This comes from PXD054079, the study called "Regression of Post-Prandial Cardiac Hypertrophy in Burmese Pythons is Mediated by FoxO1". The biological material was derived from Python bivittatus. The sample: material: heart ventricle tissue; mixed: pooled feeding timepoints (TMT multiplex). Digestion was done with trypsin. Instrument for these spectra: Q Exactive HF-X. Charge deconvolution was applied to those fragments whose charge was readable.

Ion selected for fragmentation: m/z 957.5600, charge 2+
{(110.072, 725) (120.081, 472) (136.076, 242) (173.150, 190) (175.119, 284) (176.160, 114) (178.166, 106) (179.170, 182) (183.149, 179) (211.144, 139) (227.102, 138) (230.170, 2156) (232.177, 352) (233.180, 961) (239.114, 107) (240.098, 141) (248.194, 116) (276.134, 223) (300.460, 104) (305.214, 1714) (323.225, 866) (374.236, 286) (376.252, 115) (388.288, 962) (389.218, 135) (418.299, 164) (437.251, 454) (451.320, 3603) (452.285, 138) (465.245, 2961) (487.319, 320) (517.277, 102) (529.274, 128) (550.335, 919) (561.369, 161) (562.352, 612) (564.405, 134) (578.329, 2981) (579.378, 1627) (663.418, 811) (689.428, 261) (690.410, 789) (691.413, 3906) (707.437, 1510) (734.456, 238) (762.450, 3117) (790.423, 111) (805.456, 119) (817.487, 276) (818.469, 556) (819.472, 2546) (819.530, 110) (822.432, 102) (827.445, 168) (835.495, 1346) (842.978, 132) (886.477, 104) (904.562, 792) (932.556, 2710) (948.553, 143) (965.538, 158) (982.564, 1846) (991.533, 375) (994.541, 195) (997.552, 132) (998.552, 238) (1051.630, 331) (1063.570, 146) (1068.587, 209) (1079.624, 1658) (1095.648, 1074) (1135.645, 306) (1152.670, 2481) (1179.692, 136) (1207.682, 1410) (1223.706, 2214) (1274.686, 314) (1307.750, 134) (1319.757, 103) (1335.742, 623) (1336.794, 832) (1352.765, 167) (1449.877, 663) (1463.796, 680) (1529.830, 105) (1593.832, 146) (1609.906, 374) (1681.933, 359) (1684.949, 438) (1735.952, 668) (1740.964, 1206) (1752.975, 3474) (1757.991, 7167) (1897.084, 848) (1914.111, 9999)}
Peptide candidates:
1. [+304.2071]-C[+57.0215]LLAGLFQQQK[+304.2071] (prob. 0.99)
Modified residues: a TMTpro tag on the N-terminus, carbamidomethylation on C1 and a TMTpro tag on K11 | Theoretical neutral mass: 1913.1054 Da | Error: +0.0 ppm | Backbone bonds with an ion: 10 of 10 | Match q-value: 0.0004 | Protein: Lysophosphatidic acid phosphatase type 6 (ACP6, A0A9F2NWB8) | Taxon: Python bivittatus | Residues whose order the peaks leave open: none
Peaks accounted for: y1 at 451.320 | y2 at 579.378 | y3 at 707.437 | y4 at 835.495 | y5 at 982.564 | y6 at 1095.648 | y7 at 1152.670 | y8 at 1223.706 | y9 at 1336.794 | y10 at 1449.877 | b1 at 465.245 | b2 at 578.329 | b3 at 691.413 | b4 at 762.450 | b5 at 819.472 | b6 at 932.556 | b7 at 1079.624 | b8 at 1207.682 | b9 at 1335.742 | b10 at 1463.796 | y2-H2O at 561.369 | y2-NH3 at 562.352 | y3-H2O at 689.428 | y3-NH3 at 690.410 | y4-H2O at 817.487 | y4-NH3 at 818.469 | y5-NH3 at 965.538 | y7-NH3 at 1135.645 | y9-NH3 at 1319.757 | a1 at 437.251 | a2 at 550.335 | a3 at 663.418 | a4 at 734.456 | a6 at 904.562 | a7 at 1051.630 | a8 at 1179.692 | a9 at 1307.750 | prec-H2O 2+ at 948.553 | prec at 1914.111 | internal-FQ at 276.134 | internal-LFQ at 389.218 | internal-LFQQ at 517.277 | imm. F at 120.081 | cleaved tag at 305.214